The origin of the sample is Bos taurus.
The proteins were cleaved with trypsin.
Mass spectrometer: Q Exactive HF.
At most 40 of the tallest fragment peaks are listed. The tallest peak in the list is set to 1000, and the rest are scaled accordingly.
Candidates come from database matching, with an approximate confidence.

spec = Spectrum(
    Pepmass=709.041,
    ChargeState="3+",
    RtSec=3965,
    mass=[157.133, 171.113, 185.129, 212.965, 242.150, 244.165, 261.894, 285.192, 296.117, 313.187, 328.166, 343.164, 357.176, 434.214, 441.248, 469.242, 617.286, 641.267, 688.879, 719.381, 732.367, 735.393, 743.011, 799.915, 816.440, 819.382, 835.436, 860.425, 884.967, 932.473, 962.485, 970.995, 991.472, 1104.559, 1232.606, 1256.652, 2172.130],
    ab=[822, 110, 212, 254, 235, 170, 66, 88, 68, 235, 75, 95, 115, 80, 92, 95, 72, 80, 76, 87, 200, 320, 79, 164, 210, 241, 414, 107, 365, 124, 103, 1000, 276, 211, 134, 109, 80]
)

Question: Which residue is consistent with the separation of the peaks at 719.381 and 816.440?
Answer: A residue mass of 97.053, that of proline (P), matches the observed gap of 97.059.

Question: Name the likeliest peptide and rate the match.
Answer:
  AIGDVAEGRPELTPTAIMAGR, 0.99

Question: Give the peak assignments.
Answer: 157.133 a2 | 171.113 int. IG | 185.129 b2 | 242.150 b3 | 357.176 b4 | 434.214 y4 | 719.381 y7 | 735.393 y14 2+ | 799.915 y15 2+ | 816.440 y8 | 835.436 y16 2+ | 884.967 y17 2+ | 962.485 y19-NH3 2+ | 970.995 y19 2+ | 1256.652 y12